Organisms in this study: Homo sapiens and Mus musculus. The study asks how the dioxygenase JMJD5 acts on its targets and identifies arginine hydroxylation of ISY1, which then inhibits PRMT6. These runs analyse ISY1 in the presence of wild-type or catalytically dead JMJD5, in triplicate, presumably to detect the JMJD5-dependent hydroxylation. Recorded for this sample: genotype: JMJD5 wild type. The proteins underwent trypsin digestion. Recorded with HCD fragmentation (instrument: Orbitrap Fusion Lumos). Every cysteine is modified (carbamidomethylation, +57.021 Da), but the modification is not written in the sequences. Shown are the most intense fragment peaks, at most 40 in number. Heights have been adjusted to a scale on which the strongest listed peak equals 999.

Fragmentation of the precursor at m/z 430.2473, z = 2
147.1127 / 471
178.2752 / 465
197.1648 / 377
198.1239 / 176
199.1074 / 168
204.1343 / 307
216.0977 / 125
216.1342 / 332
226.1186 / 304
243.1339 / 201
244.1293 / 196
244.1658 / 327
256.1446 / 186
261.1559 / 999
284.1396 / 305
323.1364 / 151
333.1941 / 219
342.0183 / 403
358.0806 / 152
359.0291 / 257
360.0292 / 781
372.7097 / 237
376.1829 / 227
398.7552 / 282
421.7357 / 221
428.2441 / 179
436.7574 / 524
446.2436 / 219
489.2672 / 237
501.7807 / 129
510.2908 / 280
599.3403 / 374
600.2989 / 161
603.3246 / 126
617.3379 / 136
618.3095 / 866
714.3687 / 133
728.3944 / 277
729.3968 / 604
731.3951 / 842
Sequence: KIEIDNK (99%)
Modifications: none; Molecular formula: C37H66N10O13; Theoretical neutral mass: 858.4811 Da; Bonds covered: 6 of 6; Protein match: Centromere protein C (CENPC, Q03188); Position in protein: 217-223; Neutral mass: 858.480 Da
Assigned peaks:
y1	147.1127
y2-NH3	244.1293
y2	261.1559
y3	376.1829
p-NH3 2+	421.7357
y4	489.2672
b5	599.3403
y5-H2O	600.2989
y5	618.3095
y6-NH3	714.3687
y6	731.3951